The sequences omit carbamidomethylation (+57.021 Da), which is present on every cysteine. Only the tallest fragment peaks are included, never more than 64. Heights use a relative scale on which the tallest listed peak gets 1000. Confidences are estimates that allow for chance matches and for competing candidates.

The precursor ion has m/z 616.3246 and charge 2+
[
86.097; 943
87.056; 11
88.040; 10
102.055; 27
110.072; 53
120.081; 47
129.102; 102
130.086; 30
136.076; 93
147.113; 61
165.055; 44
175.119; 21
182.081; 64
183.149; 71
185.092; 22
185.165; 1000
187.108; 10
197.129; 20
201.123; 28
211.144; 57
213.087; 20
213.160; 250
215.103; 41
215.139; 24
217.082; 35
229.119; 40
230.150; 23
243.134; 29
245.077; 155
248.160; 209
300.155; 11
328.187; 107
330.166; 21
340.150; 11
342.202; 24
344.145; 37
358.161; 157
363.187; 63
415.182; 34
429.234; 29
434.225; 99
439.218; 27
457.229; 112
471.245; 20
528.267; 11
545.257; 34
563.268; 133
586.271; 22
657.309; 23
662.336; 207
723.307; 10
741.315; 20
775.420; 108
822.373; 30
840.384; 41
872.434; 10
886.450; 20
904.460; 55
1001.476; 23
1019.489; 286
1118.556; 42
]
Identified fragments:
* 147.113 = y1+ +K
* 248.160 = y2+ +T
* 363.187 = y3+ +D
* 434.225 = y4+ +A
* 563.268 = y5+ +E
* 662.336 = y6+ +V
* 775.420 = y7+ +I
* 904.460 = y8+ +E
* 1019.489 = y9+ +D
* 1118.556 = y10+ +V
* 213.160 = b2+ +LV
* 328.187 = b3+ +D
* 457.229 = b4+ +E
* 129.102 = y1-H2O+
* 130.086 = y1-NH3+
* 230.150 = y2-H2O+
* 545.257 = y5-H2O+
* 886.450 = y8-H2O+
* 1001.476 = y9-H2O+
* 439.218 = b4-H2O+
* 185.165 = a2+
* 429.234 = a4+
* 187.108 = internal-VD-CO
* 201.123 = internal-VE-CO
* 215.103 = internal-VD
* 215.139 = internal-EI-CO
* 217.082 = internal-DT
* 229.119 = internal-VE
* 243.134 = internal-EI
* 245.077 = internal-DE
* 300.155 = internal-VEA
* 340.150 = internal-DEI-H2O
* 342.202 = internal-EIV
* 344.145 = internal-VDE
* 358.161 = internal-DEI
* 415.182 = internal-VEAD
* 471.245 = internal-EIVE
* 86.097 = L/I immonium
* 88.040 = D immonium
* 102.055 = E immonium
Call: LVDEIVEADTK
Posterior probability: 99%
Lower-ranked matches: none found
Elemental formula: C53H90N12O21
Theoretical neutral mass: 1230.6343 Da
Intensity explained: 87%
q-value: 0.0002
Precursor neutral mass: 1230.635 Da
Order taken from the database: none

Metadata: Digest: trypsin. Instrument: Q Exactive.